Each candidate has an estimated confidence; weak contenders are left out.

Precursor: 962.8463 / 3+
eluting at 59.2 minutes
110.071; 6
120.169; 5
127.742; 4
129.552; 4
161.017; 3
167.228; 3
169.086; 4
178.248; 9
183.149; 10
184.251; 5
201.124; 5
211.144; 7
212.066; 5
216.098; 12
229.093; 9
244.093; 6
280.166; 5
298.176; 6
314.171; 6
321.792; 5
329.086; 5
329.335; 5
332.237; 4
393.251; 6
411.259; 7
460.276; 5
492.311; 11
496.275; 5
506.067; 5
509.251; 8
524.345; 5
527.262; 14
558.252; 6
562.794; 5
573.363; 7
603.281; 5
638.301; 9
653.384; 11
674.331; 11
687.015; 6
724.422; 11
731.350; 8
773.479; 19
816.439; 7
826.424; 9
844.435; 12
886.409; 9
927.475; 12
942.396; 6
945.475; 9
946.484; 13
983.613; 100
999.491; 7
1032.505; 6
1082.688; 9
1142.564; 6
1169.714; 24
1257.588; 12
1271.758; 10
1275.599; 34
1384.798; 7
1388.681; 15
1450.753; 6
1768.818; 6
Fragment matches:
mz,ion
460.28,y4
573.36,y5 +L
773.48,y7 +SI
983.61,y9 +PL
492.31,y9++
1082.69,y10 +V
1169.71,y11 +S
1384.80,y13 +NT
527.26,b4
674.33,b5 +F
731.35,b6 +G
844.44,b7 +L
945.48,b8 +T
1032.51,b9 +S
1275.60,b11 +QD
638.30,b11++
1388.68,b12 +I
509.25,b4-H2O
826.42,b7-H2O
927.48,b8-H2O
1142.56,b10-H2O
1257.59,b11-H2O
816.44,a7
183.15,internal PL-CO
201.12,internal LS
211.14,internal PL
216.10,internal SQ
229.09,internal NN
244.09,internal QD
280.17,internal PLS-H2O
298.18,internal PLS
314.17,internal LEA
411.26,internal PLSI
524.35,internal PLSIL
653.38,internal PLSILE
110.07,imm(H)
Top hit: EFIHFGLTSQDINNTSVPLSILEALK, very high
Molecular formula: C131H208N32O41; Calculated monoisotopic mass: 2885.5175 Da; Matched intensity: 73%; Cleavages seen: 15 of 25; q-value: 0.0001

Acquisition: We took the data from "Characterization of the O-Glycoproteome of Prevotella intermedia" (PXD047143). The biological material was derived from Prevotella intermedia ATCC 25611 = DSM 20706. Sample details: strain: ATCC 25611. The sample was digested using trypsin. Spectra were acquired on Orbitrap Fusion Lumos.